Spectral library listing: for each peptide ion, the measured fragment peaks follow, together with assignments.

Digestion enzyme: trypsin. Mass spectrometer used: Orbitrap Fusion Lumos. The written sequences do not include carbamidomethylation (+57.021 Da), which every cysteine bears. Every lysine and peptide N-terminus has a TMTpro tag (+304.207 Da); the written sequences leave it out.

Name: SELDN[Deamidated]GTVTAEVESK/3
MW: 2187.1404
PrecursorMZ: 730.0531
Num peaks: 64
173.09 15 int. TA
201.09 9 int. AE
201.12 11 int. TV
226.82 9
229.12 7 int. LD
230.17 7
256.09 9 int. N[Deamidated]GT-H2O
274.10 4 int. N[Deamidated]GT
284.16 12
288.08 3 int. DN[Deamidated]G
302.13 17 int. TAE
305.21 7 cleaved tag
317.69 3
353.11 4
371.12 7
375.20 3
388.29 4
392.25 7 b1
401.20 6 int. VTAE
438.20 3
451.32 51 y1
456.21 4
461.23 9
479.74 6
488.75 12
493.74 9
497.75 7
502.75 28
511.75 24
521.29 25 b2
538.28 15
538.35 93 y2
552.28 21
593.80 38
602.80 24
611.81 22
634.37 40 b3
638.32 8
649.38 15 y3-H2O
667.39 100 y3
702.84 3
748.38 3
749.40 74 b4
766.46 43 y4
864.43 26 b5
877.49 6 y5-H2O
893.45 3 a6
895.50 23 y5
921.45 44 b6
966.54 13 y6
978.47 8
986.47 4
994.50 5 a7
1004.48 54 b7-H2O
1022.49 50 b7
1067.59 11 y7
1093.57 5 a8
1103.55 10 b8-H2O
1121.56 26 b8
1204.60 8 b9-H2O
1222.61 7 b9
1293.65 4 b10
1298.68 3
1422.69 9 b11
ID confidence: almost certain

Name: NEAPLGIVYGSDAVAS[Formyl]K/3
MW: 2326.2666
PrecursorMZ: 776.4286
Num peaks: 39
214.18 4
226.82 100
226.83 7
268.17 11 int. PLG
288.20 8
305.21 7 cleaved tag
310.17 5
316.51 5
358.70 10
413.25 5
415.24 8
423.15 7 int. YGSD
443.75 23
451.32 12 y1
477.07 6
500.29 16
548.30 8 b2
549.83 12
566.35 17 y2
591.38 6
600.33 5
613.61 4
619.34 41 b3
620.35 5
637.38 36 y3
663.36 14
732.38 7
736.45 10 y4
745.43 7
807.49 8 y5
829.47 12 b5
886.49 50 b6
999.58 28 b7
1009.55 7 y7
1066.57 8 y8
1098.65 18 b8
1404.39 6
1648.11 6
1888.50 5
ID confidence: highly likely